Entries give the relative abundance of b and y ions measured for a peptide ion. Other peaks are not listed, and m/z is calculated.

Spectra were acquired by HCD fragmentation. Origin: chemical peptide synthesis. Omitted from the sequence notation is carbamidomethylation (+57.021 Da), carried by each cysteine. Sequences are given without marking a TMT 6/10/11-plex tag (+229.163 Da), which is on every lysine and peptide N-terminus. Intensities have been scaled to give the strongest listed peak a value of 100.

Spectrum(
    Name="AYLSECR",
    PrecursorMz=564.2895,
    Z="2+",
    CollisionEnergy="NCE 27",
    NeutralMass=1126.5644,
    ions=[(175.1190, 24, "y1"), (301.2073, 22, "b1"), (335.1496, 100, "y2"), (464.2707, 15, "b2"), (551.2242, 10, "y4"), (577.3547, 20, "b3"), (664.3867, 11, "b4"), (793.4293, 66, "b5"), (827.3716, 16, "y6"), (953.4600, 10, "b6")]
)

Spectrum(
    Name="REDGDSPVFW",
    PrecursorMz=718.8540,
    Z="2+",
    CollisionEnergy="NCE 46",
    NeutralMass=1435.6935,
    ions=[(205.0972, 72, "y1"), (352.1656, 12, "y2"), (386.2713, 17, "b1"), (401.6983, 100, "b5^2+"), (445.2143, 20, "b6^2+"), (493.7407, 21, "b7^2+"), (515.3139, 13, "b2"), (630.3409, 43, "b3"), (687.3623, 16, "b4"), (802.3893, 95, "b5"), (889.4213, 22, "b6"), (986.4741, 4, "b7")]
)

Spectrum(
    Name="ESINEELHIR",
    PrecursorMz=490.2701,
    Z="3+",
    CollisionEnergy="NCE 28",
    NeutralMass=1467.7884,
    ions=[(175.1190, 22, "y1"), (213.1346, 31, "y3^2+"), (269.6766, 29, "y4^2+"), (288.2030, 36, "y2"), (334.1979, 12, "y5^2+"), (359.2128, 10, "b1"), (398.7192, 10, "y6^2+"), (425.2619, 100, "y3"), (446.2448, 82, "b2"), (455.7407, 20, "y7^2+"), (538.3460, 90, "y4"), (559.3289, 89, "b3"), (591.3036, 16, "b8^2+"), (647.8456, 4, "b9^2+"), (667.3886, 56, "y5"), (673.3718, 64, "b4"), (796.4312, 33, "y6"), (802.4144, 43, "b5"), (910.4741, 20, "y7"), (931.4570, 42, "b6"), (1044.5410, 13, "b7")]
)